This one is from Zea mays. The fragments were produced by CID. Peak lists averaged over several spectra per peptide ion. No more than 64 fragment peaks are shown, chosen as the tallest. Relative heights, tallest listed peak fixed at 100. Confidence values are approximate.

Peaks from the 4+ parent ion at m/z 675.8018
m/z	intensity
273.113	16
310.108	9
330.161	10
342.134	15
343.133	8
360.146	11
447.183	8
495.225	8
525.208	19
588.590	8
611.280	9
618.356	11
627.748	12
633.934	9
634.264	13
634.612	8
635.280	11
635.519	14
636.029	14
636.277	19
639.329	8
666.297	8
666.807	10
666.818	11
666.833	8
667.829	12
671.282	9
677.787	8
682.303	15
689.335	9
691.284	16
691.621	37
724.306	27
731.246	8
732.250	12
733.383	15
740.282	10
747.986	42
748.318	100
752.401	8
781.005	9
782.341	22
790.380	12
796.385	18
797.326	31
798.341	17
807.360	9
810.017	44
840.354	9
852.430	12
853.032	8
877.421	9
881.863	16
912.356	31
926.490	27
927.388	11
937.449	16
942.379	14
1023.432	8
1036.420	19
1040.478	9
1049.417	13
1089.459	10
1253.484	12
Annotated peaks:
mz,ion
273.113,b_3+
310.108,int GDH
342.134,b_4-H2O+
360.146,b_4+
525.208,y_9++
633.934,y_16+++
634.264,y_16+++ M+1
635.280,b_18+++
671.282,precursor-H2O++++
682.303,y_6+
691.284,y_18+++
691.621,y_18+++ M+1
724.306,y_19+++
747.986,y_20+++
748.318,y_20+++ M+1
781.005,y_21+++
797.326,y_7+
798.341,y_7+ M+1
810.017,y_22+++
881.863,y_15++
912.356,y_8+
1036.420,y_18++
1049.417,y_9+
1253.484,y_11+
Top candidate: SGQSVAVGDHHLC[Carbamidomethyl]VGFHDDASGEYR (99%)
Theoretical neutral mass: 2699.1783 Da
Share of listed intensity explained: 54%
Cleavages seen: 12 of 24